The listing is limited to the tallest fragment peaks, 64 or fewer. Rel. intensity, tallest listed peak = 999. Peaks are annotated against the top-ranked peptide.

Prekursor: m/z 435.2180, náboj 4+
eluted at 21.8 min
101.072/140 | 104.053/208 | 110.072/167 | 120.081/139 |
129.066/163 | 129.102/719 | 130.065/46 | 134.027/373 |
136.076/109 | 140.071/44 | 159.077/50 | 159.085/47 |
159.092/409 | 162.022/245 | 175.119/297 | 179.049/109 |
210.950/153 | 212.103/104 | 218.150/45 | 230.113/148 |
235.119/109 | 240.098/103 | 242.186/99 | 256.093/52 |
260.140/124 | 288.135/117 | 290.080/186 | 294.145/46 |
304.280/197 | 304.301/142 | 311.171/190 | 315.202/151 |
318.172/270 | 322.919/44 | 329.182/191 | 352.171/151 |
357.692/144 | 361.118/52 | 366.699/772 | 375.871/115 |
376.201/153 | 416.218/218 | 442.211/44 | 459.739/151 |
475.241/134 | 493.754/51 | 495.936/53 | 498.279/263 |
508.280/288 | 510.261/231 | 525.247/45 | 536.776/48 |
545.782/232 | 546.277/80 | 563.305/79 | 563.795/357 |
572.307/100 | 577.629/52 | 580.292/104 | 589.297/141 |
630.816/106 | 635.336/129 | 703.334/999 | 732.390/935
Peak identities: 175.119 = y1; 498.279 = y4; 635.336 = y5; 318.172 = y5^2+; 732.390 = y6; 366.699 = y6^2+; 459.739 = y7^2+; 510.261 = y8^2+; 545.782 = y9^2+; 589.297 = y10^2+; 230.113 = b2; 329.182 = b3; 357.692 = y6-H2O^2+; 536.776 = y9-H2O^2+; 580.292 = y10-H2O^2+; 630.816 = y11-H2O^2+; 212.103 = b2-H2O; 311.171 = b3-H2O; 442.211 = b4-H2O; 101.072 = a1; 159.077 = int(SA); 235.119 = int(PH); 260.140 = int(TW-CO); 288.135 = int(TW); 104.053 = Imm-M; 110.072 = Imm-H; 159.092 = Imm-W
ID: QTVMTSATWPHSVHR [very high, 99%]
Modifications: none
Calculated mass: 1736.8417 Da
Matched intensity: 49%
Bond coverage: 10 of 14
From protein: Probable ATP-dependent RNA helicase DDX43 (DDX43, Q9NXZ2)
Residues: 422-436
Protein's organism: Homo sapiens
Observed mass: 1736.843 Da
Order not shown by the fragments: Q1-T2, M4-T5, S12-H14

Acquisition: Species: Homo sapiens. Experimental condition: strain: U2OS; material: cells; method: Q Exactive HF; fraction: F6. Proteins were subjected to digestion with trypsin. The experiment used HCD for fragmentation.